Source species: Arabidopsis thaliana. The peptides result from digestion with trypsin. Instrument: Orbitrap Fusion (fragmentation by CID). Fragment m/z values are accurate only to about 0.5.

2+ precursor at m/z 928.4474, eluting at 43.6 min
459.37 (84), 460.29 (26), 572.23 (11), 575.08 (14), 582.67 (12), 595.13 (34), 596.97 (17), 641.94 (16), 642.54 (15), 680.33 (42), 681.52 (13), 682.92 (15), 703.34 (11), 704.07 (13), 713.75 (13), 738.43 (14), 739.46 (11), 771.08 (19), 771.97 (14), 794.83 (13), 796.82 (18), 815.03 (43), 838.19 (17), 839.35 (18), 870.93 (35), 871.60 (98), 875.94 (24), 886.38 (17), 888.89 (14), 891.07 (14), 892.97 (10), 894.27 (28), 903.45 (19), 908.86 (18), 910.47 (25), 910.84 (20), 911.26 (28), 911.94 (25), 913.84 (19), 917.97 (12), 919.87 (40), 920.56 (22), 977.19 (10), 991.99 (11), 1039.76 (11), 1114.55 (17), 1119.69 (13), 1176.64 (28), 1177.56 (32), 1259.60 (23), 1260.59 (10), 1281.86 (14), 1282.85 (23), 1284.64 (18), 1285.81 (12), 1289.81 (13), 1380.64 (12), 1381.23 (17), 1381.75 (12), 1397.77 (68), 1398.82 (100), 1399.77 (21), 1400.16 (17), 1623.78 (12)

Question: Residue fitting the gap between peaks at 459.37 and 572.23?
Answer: The difference is 112.86, which corresponds to leucine or isoleucine (L/I), residue mass 113.08.

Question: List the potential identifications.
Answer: {"DSINHLGGNNMMLPQSK": "high, 99%"}

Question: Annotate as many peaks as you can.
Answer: y4 = 459.37, y4 iso1 = 460.29, y5 = 572.23, b6 = 680.33, b6 iso1 = 681.52, y6 = 703.34, y14++ = 771.08, y16++ = 870.93, prec-H2O++ = 919.87, y10 = 1119.69, y11 = 1176.64, b12 = 1284.64, b12 iso1 = 1285.81, y12 = 1289.81, b13-NH3 = 1380.64, b13 = 1397.77